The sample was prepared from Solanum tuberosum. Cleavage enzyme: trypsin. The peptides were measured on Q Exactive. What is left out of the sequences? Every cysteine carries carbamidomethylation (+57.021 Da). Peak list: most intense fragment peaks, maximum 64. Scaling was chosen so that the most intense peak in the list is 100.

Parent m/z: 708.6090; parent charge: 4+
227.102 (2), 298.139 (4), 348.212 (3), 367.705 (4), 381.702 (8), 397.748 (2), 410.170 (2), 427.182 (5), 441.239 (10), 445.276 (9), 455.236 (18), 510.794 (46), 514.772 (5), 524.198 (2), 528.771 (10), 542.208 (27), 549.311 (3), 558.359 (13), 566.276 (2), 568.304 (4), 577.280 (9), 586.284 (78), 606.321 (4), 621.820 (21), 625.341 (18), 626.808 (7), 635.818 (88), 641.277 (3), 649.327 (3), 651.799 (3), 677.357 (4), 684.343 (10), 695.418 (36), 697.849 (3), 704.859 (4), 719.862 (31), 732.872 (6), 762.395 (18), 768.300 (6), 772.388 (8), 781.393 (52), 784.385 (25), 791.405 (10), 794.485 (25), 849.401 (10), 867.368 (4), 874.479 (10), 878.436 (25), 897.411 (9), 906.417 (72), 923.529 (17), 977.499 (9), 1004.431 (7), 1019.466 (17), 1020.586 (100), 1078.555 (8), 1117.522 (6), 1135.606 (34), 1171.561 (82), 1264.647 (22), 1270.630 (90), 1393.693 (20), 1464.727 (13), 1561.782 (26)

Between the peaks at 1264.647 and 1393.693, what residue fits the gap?
It works out to 129.046, which fits glutamate (E) (residue mass 129.043).

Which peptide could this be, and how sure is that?
RKPQDHFFDVPAEEDPEVHLGQLK
Match probability: 99%

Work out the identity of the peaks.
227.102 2 int(PE)
298.139 4 int(PAE)
348.212 3 y_6++
367.705 4 ?
381.702 8 b_6++
397.748 2 y_7++
410.170 2 int(FFD)
427.182 5 int(PAEE)
441.239 10 ?
445.276 9 y_4
455.236 18 b_7++
510.794 46 y_9++
514.772 5 ?
524.198 2 ?
528.771 10 b_8++
542.208 27 int(PAEED)
549.311 3 ?
558.359 13 y_5
566.276 2 b_14+++
568.304 4 y_10++
577.280 9 b_9-H2O++
586.284 78 b_9++
606.321 4 ?
621.820 21 ?
625.341 18 b_5
626.808 7 b_10-H2O++
635.818 88 b_10++
641.277 3 ?
649.327 3 ?
651.799 3 ?
677.357 4 ?
684.343 10 b_11++
695.418 36 y_6
697.849 3 ?
704.859 4 ?
719.862 31 b_12++
732.872 6 y_13++
762.395 18 b_6
768.300 6 ?
772.388 8 y_14-H2O++
781.393 52 y_14++
784.385 25 b_13++
791.405 10 ?
794.485 25 y_7
849.401 10 ?
867.368 4 ?
874.479 10 ?
878.436 25 ?
897.411 9 b_15-H2O++
906.417 72 b_15++
923.529 17 y_8
977.499 9 ?
1004.431 7 ?
1019.466 17 b_17++
1020.586 100 y_9
1078.555 8 ?
1117.522 6 ?
1135.606 34 y_10
1171.561 82 b_9
1264.647 22 y_11
1270.630 90 b_10
1393.693 20 y_12
1464.727 13 y_13
1561.782 26 y_14

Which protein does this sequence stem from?
Protein kinase domain-containing protein (KY290_006585, A0ABQ7WHE7), residues 254 to 277; number of other genes with the same peptide: 3.

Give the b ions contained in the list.
b5, b6, b7, b8, b9, b10, b11, b12, b13, b14, b15 and b17.